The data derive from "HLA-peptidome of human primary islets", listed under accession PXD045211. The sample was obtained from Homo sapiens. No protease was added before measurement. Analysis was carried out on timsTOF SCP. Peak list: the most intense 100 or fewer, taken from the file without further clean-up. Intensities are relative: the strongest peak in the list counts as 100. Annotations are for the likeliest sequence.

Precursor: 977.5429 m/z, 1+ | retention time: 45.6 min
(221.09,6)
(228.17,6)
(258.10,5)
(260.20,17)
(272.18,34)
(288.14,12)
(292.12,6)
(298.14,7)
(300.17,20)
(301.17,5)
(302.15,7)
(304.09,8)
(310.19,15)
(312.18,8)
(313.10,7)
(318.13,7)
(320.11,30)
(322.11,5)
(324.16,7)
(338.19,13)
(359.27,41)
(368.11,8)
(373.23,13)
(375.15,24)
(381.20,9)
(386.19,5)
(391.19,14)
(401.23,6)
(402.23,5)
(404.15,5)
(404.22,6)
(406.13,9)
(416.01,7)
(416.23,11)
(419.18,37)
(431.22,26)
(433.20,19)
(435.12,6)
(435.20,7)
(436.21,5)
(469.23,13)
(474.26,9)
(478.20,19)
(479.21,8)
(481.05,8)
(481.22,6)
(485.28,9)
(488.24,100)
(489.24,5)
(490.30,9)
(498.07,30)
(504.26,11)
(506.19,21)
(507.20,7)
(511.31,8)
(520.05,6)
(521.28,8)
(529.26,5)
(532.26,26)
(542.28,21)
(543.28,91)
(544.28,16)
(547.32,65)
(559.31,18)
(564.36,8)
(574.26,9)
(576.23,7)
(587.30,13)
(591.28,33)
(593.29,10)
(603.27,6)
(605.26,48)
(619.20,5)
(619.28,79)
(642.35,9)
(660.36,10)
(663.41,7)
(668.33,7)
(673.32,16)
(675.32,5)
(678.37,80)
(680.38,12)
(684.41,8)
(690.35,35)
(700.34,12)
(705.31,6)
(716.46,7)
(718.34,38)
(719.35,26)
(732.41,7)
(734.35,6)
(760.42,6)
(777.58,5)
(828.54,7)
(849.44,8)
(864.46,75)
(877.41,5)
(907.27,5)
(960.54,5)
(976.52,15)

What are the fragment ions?
260.20 y2 +KI | 359.27 y3 +V | 490.30 y4 +M | 547.32 y5 +G | 678.37 y6 +M | 864.46 y7 +W | 300.17 b2 +IW | 431.22 b3 +M | 488.24 b4 +G | 619.28 b5 +M | 718.34 b6 +V | 700.34 b6-H2O | 272.18 a2 | 591.28 a5 | 690.35 a6 | 960.54 precursor-NH3 | 288.14 internal-GMV | 320.11 internal-MGM | 375.15 internal-WMG | 416.23 internal-GMVK | 419.18 internal-MGMV | 506.19 internal-WMGM | 301.17 b2 iso1 | 489.24 b4 iso1 | 507.20 internal-WMGM iso1 | 719.35 b6 iso1

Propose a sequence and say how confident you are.
1. IWMGMVKI (almost certain)

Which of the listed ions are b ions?
b2, b3, b4, b5 and b6.